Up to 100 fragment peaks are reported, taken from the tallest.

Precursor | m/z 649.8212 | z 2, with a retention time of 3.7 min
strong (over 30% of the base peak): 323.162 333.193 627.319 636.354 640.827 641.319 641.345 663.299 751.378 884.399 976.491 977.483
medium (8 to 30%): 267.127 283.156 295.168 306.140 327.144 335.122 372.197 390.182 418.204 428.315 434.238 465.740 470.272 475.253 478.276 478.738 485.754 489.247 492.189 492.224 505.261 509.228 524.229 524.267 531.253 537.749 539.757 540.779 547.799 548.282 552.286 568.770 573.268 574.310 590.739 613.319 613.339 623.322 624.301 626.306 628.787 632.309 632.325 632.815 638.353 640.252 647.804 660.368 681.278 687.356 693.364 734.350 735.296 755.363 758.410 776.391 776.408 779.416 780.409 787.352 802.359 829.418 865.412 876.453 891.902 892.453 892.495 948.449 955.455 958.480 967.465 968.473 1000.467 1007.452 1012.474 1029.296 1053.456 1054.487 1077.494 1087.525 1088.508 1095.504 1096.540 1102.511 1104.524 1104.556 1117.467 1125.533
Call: (cam)-HQTVLDNTEGK 0.55 / H(cam)QTVLDNTEGK 0.35
Peaks accounted for (best match):
mz,ion
505.26,b4-H2O
636.35,b5
640.83,p-H2O++
641.32,p-NH3++
663.30,y6
734.35,b6-NH3
751.38,b6
776.39,y7
865.41,b7
948.45,b8-H2O
958.48,y9-H2O
976.49,y9
1077.49,b9-H2O
1087.53,y10-NH3
1095.50,b9
1104.56,y10

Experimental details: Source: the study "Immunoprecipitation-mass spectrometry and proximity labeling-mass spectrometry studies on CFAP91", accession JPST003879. Species: Mus musculus. Conditions of this sample: method: nanoLC-MS/MS, timsTOF Pro. The digesting enzyme was trypsin.